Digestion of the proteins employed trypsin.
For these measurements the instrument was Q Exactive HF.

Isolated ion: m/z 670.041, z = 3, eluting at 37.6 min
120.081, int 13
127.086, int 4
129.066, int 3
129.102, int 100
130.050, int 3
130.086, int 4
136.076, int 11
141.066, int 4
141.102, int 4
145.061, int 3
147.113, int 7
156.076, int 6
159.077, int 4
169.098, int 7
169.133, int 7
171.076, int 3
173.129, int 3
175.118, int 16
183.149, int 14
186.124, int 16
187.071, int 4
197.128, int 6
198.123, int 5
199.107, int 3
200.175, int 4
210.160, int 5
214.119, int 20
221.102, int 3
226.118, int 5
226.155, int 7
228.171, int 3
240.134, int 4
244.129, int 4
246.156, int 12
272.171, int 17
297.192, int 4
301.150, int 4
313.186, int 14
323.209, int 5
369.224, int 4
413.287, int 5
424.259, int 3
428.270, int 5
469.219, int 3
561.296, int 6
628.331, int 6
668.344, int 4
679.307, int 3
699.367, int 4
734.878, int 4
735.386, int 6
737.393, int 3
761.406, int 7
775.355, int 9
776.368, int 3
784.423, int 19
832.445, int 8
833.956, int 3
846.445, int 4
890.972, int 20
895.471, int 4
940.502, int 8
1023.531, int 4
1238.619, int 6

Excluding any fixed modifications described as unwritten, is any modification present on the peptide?
No, none.

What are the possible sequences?
KVNVVNVSQQQVQERPR [0.99]

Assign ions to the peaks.
y1 = 175.12, y2 = 272.17, y3 = 428.27, y10²⁺ = 628.33, y12²⁺ = 734.88, y13²⁺ = 784.42, y14²⁺ = 833.96, y15²⁺ = 890.97, y16²⁺ = 940.50, b2 = 228.17, y5-NH3 = 668.34, y7-NH3 = 895.47, y8-NH3 = 1023.53, y10-NH3 = 1238.62, b2-H2O = 210.16, b4-NH3 = 424.26, a2 = 200.18, internal NVS = 301.15, internal VNV = 313.19, y12²⁺ iso1 = 735.39

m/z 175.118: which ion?
Peak at m/z 175.118, assigned y1: the last residue (R), charge 1+.